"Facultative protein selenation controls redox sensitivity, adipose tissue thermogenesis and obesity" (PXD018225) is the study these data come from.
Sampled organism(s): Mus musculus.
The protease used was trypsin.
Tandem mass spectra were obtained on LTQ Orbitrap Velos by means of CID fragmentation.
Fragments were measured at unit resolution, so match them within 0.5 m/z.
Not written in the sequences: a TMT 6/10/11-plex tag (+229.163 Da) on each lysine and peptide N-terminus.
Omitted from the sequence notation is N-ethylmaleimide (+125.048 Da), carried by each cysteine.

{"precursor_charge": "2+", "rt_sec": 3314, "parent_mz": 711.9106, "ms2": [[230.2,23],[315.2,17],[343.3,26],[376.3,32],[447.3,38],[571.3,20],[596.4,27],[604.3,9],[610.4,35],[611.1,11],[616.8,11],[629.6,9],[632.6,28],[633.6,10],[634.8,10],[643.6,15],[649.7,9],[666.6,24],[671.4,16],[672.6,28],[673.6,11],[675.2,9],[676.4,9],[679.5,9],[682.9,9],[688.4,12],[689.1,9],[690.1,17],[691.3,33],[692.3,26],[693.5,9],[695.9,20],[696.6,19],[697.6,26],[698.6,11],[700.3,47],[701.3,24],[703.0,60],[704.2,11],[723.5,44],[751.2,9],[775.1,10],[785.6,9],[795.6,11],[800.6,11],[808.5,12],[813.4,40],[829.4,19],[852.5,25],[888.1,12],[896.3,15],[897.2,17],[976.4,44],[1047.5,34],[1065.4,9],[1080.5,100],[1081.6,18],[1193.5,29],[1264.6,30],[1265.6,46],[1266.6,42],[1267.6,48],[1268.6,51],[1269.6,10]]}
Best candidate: ICELYAK
How sure: leaning, 65%
Also possible: LCELYAK - doubtful, 35%
Measured neutral mass: 1421.807 Da
Interpreted peaks, assuming the first: 376.3 is y1; 447.3 is y2; 610.4 is y3; 723.5 is y4; 852.5 is y5; 1080.5 is y6; 343.3 is b1; 571.3 is b2; 700.3 is b3; 813.4 is b4; 976.4 is b5; 1047.5 is b6; 315.2 is a1; 703.0 is precursor-H2O++; 701.3 is b3 13C; 1081.6 is y6 13C